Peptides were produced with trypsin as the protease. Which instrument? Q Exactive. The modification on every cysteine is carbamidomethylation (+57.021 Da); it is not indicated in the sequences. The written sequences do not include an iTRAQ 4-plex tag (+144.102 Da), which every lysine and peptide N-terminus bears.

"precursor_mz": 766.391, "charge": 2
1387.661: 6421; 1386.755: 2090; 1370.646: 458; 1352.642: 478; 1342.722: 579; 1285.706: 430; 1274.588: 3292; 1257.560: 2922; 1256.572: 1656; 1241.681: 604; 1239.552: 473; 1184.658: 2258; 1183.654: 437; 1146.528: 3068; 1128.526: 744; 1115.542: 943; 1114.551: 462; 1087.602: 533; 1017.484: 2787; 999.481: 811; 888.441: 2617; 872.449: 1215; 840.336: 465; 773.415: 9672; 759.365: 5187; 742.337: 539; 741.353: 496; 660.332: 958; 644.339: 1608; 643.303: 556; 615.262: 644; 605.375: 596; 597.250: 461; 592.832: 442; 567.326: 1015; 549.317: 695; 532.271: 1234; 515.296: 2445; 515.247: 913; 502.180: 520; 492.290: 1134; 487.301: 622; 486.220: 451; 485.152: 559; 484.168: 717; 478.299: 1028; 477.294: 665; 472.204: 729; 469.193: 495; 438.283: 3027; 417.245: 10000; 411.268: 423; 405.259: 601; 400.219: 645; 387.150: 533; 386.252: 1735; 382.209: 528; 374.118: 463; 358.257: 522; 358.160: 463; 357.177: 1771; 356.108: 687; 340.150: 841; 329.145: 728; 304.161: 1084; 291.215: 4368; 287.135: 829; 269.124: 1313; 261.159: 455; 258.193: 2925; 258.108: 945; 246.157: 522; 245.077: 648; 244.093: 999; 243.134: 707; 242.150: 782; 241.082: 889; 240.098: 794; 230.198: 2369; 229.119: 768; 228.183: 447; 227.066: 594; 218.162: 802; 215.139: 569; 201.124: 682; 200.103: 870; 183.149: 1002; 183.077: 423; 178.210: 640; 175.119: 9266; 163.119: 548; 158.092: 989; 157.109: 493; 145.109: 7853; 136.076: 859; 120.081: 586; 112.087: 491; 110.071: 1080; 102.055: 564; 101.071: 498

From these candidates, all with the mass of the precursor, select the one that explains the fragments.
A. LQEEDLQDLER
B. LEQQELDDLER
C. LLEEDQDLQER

Answer: A
Matched fragment ions of the b and y series: 17 for A, 9 for B and 6 for C.

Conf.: confident
Peak identities: Imm-Q = 101.07, Imm-E = 102.06, Imm-R-NH3 = 112.09, whole tag = 145.11, y1-H2O = 157.11, y1-NH3 = 158.09, y1 = 175.12, internal DL-CO = 201.12, internal LE-CO = 215.14, internal ED-H2O = 227.07, internal DL = 229.12, a1 = 230.20, internal QE-H2O = 240.10, internal LQ = 242.15, internal LE = 243.13, internal QD = 244.09, internal ED = 245.08, internal QE = 258.11, b1 = 258.19, y2-NH3 = 287.14, y2 = 304.16, internal EDL-H2O = 340.15, internal EED-H2O = 356.11, internal DLQ = 357.18, internal EDL = 358.16, a2 = 358.26, internal EED = 374.12, b2 = 386.25, internal QEE = 387.15, y3-NH3 = 400.22, y3 = 417.25, internal DLQD = 472.20, internal EDLQ = 486.22, a3 = 487.30, internal QEED = 502.18, y4-NH3 = 515.25, b3 = 515.30, y4 = 532.27, y5-NH3 = 643.30, b4 = 644.34, y5 = 660.33, b5-H2O = 741.35, b5-NH3 = 742.34, b5 = 759.37, y6 = 773.42, b6 = 872.45, y7 = 888.44, y8-H2O = 999.48, y8 = 1017.48, b8 = 1115.54, y9-H2O = 1128.53, y9 = 1146.53, y10-H2O = 1256.57, y10-NH3 = 1257.56, y10 = 1274.59